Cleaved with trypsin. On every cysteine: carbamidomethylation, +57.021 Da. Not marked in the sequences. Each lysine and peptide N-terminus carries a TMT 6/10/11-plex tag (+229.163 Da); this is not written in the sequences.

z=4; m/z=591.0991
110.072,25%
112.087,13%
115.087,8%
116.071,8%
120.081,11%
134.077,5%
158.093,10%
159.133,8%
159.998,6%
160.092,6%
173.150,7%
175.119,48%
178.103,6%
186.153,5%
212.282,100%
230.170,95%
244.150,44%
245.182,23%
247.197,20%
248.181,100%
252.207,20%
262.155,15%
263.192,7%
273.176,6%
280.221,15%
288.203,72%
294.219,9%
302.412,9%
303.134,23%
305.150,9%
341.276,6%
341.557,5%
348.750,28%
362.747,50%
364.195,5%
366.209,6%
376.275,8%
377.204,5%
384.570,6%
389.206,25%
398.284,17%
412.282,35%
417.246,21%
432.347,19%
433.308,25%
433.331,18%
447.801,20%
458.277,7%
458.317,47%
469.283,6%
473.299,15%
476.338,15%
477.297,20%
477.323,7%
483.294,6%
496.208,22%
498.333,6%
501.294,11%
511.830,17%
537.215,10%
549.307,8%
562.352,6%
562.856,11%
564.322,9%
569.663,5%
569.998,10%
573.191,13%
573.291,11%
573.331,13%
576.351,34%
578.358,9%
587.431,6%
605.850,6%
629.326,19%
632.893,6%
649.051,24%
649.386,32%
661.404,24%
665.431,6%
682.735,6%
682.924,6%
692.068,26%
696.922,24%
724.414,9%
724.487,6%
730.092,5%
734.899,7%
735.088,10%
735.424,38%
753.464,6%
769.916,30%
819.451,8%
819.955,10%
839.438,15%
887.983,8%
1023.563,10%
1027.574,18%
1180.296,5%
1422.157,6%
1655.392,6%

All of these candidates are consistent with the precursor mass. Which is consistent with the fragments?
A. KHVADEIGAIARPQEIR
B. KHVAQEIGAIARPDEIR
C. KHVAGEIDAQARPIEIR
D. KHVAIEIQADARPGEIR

Candidate B: KHVAQEIGAIARPDEIR.

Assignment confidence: almost certain
Ion assignments: 230.170: cleaved tag, 288.203: y2, 362.747: b2++, 175.119: y1, 412.282: b3++, 576.351: b6++, 649.386: b14+++ isotope, 769.916: y14++, 692.068: b15+++, 110.072: Imm-H, 649.051: b14+++, 661.404: b8++, 696.922: b9++, 417.246: y3, 447.801: b4++, 629.326: y5, 511.830: b5++, 839.438: y7-NH3, 112.087: Imm-R-NH3, 158.093: y1-NH3, 819.955: y15++ isotope, 1023.563: y9-NH3, 578.358: b12+++, 294.219: b1++, 887.983: y16++, 819.451: y15++, 549.307: y10++, 724.487: b2, 384.570: b6+++, 753.464: b10++, 587.431: b1, 632.893: b7++, 605.850: y11++, 341.557: b5+++